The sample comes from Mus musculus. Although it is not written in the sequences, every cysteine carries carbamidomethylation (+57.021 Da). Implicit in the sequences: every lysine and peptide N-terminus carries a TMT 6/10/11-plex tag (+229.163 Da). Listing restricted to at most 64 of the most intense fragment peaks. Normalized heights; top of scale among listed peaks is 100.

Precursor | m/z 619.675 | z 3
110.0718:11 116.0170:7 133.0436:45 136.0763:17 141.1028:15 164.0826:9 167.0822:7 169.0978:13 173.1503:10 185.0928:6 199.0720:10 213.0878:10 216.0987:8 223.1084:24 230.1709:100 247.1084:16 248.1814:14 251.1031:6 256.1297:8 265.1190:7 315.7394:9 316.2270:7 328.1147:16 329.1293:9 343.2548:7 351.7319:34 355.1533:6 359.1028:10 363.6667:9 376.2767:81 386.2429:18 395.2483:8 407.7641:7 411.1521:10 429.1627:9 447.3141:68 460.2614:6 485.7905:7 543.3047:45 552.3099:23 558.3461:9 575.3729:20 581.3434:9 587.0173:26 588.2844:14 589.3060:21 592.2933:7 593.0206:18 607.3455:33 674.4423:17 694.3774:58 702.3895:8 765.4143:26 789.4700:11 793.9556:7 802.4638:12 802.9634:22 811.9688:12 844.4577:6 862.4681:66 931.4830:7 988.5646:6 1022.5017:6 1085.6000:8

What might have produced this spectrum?
KDS(+79.97)AQDVQAK (high)

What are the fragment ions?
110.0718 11 unknown
116.0170 7 unknown
133.0436 45 unknown
136.0763 17 unknown
141.1028 15 unknown
164.0826 9 unknown
167.0822 7 unknown
169.0978 13 unknown
173.1503 10 unknown
185.0928 6 unknown
199.0720 10 unknown
213.0878 10 unknown
216.0987 8 unknown
223.1084 24 unknown
230.1709 100 cleaved tag
247.1084 16 unknown
248.1814 14 unknown
251.1031 6 unknown
256.1297 8 unknown
265.1190 7 unknown
315.7394 9 unknown
316.2270 7 unknown
328.1147 16 unknown
329.1293 9 unknown
343.2548 7 unknown
351.7319 34 b2++
355.1533 6 unknown
359.1028 10 unknown
363.6667 9 unknown
376.2767 81 y1
386.2429 18 b3-H3PO4++
395.2483 8 unknown
407.7641 7 unknown
411.1521 10 unknown
429.1627 9 unknown
447.3141 68 y2
460.2614 6 unknown
485.7905 7 b5-H3PO4++
543.3047 45 b6-H3PO4++
552.3099 23 unknown
558.3461 9 y3-NH3
575.3729 20 y3
581.3434 9 unknown
587.0173 26 precursor-H3PO4+++
588.2844 14 unknown
589.3060 21 unknown
592.2933 7 b6++
593.0206 18 unknown
607.3455 33 unknown
674.4423 17 y4
694.3774 58 unknown
702.3895 8 unknown
765.4143 26 unknown
789.4700 11 y5
793.9556 7 unknown
802.4638 12 unknown
802.9634 22 unknown
811.9688 12 unknown
844.4577 6 unknown
862.4681 66 unknown
931.4830 7 unknown
988.5646 6 y7
1022.5017 6 unknown
1085.6000 8 b6-H3PO4

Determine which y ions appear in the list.
y1, y2, y3, y4, y5 and y7.

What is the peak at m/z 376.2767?
Identity of m/z 376.2767: y1 - the last residue (K), charge 1+.